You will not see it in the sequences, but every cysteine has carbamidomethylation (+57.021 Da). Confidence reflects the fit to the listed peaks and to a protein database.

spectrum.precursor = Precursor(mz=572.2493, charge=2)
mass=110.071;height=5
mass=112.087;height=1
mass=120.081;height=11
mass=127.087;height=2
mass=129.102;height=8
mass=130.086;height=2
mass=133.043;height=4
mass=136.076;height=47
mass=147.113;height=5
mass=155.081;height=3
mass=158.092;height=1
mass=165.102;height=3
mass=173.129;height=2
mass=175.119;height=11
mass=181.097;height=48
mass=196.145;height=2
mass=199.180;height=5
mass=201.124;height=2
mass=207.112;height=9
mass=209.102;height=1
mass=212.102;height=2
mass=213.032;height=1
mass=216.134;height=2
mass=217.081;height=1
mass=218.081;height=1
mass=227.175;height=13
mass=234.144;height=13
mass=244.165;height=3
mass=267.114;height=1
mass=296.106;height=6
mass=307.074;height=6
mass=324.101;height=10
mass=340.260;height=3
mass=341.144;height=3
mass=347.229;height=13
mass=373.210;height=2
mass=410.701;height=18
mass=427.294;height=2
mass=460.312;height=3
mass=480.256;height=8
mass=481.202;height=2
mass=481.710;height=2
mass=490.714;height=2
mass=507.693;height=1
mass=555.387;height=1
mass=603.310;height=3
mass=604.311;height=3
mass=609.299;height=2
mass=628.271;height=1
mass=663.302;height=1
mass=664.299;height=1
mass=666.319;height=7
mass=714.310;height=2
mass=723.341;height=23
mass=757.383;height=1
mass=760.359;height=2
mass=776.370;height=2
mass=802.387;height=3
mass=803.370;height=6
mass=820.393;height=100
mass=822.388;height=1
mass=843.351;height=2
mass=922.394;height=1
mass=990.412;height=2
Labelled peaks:
175.119  y1
480.256  y4
609.299  y5
666.319  y6
723.341  y7
820.393  y8
410.701  y8(2+)
490.714  y9(2+)
324.101  b2
158.092  y1-NH3
802.387  y8-H2O
803.370  y8-NH3
481.710  y9-H2O(2+)
296.106  a2
127.087  internal PG-CO
155.081  internal PG
212.102  internal PGG
341.144  internal PGGE
112.087  R-NH3 immonium
120.081  F immonium
133.043  C(cam) immonium
136.076  Y immonium
Proposed sequence: YCPGGEGTFR
ID confidence: secure, 99%
Calculated monoisotopic mass: 1142.4815 Da
Bond coverage: 7 of 9
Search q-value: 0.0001
Taxon: Mus musculus
Residues the ladder does not order: G7-F9

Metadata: The specimen is from Mus musculus. Enzyme: trypsin. The peptide ions were fragmented by HCD; the mass spectrometer was Orbitrap Exploris 480.